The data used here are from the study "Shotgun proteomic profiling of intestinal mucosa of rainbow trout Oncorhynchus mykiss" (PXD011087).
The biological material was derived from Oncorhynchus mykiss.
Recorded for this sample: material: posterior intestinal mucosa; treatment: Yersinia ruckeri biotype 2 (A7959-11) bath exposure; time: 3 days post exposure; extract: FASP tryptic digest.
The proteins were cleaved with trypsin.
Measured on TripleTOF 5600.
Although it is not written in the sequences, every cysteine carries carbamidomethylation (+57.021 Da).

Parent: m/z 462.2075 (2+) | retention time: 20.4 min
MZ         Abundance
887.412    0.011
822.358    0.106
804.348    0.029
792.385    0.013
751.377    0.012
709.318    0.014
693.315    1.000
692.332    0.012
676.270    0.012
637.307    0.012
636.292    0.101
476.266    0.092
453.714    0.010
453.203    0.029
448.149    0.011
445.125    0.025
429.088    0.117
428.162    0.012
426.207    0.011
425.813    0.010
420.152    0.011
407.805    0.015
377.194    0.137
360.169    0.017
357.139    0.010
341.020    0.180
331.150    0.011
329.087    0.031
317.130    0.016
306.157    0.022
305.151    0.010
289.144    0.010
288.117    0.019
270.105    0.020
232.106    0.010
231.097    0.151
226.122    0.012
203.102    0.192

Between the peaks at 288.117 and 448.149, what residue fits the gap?
A difference of 160.032 is observed; it matches cysteine (C) with carbamidomethylation, residue mass 160.031.

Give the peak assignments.
306.157 (y2), 377.194 (y3), 476.266 (y4), 636.292 (y5), 693.315 (y6), 822.358 (y7), 231.097 (b2), 288.117 (b3), 448.149 (b4), 360.169 (y3-NH3), 804.348 (y7-H2O), 270.105 (b3-H2O), 203.102 (a2), 420.152 (a4), 453.203 (p-H2O++)

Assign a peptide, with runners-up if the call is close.
TEGCVAMR (confident, 99%)

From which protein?
C-type lectin domain-containing protein (GSONMT00026718001, A0A060YM22), residues 673 to 680; number of other genes with the same peptide: 1.

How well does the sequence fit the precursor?
Expected m/z 462.2073; deviation +0.4 ppm.

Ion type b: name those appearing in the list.
b2, b3 and b4.